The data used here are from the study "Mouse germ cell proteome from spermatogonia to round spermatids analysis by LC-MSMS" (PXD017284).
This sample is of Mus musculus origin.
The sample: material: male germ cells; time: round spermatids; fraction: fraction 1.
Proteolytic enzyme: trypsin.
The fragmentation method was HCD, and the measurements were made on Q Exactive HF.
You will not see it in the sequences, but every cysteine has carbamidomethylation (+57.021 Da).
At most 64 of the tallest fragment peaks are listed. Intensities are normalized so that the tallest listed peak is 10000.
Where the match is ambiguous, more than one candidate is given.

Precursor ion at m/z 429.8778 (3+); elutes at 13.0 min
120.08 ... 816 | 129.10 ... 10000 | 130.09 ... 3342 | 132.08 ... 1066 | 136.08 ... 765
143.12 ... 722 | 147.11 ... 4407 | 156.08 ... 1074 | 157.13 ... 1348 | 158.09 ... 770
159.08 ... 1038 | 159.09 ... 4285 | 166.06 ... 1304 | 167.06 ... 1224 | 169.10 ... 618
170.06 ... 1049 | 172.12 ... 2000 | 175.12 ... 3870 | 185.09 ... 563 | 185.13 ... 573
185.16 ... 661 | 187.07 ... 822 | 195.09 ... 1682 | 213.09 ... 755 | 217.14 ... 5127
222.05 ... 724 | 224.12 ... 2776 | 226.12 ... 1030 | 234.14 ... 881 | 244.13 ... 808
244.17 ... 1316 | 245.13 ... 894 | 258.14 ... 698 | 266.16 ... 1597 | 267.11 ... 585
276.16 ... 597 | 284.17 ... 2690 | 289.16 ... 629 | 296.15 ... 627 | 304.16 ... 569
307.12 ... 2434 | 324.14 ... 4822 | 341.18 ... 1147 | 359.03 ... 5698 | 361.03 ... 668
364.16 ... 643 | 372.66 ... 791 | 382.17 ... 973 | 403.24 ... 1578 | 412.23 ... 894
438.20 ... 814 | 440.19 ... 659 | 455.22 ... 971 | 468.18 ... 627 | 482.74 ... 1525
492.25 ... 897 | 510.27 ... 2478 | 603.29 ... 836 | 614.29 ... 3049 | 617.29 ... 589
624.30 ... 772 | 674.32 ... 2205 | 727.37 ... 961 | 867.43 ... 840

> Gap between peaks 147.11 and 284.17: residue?
Here the gap is 137.06, a match for histidine (H) with its residue mass of 137.06.

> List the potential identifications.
{"WHPDKNPEHK": "near certain"}

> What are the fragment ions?
y1-H2O (129.10) | y1-NH3 (130.09) | y1 (147.11) | immonium W (159.09) | y2-H2O (266.16) | y2 (284.17) | a2 (296.15) | b2 (324.14) | internal PEH (364.16) | internal PDKN (455.22) | y8++ (482.74) | y4-H2O (492.25) | y4 (510.27) | y5 (624.30) | y7 (867.43)

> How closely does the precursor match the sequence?
Compared with the calculated m/z (429.8791), the error amounts to -3.1 ppm.

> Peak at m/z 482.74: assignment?
The peak at m/z 482.74 is the ion y8++, which here means the last 8 residues (PDKNPEHK), charge 2+.

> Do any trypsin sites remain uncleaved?
Missed cleavages: 1; C-terminal to K5.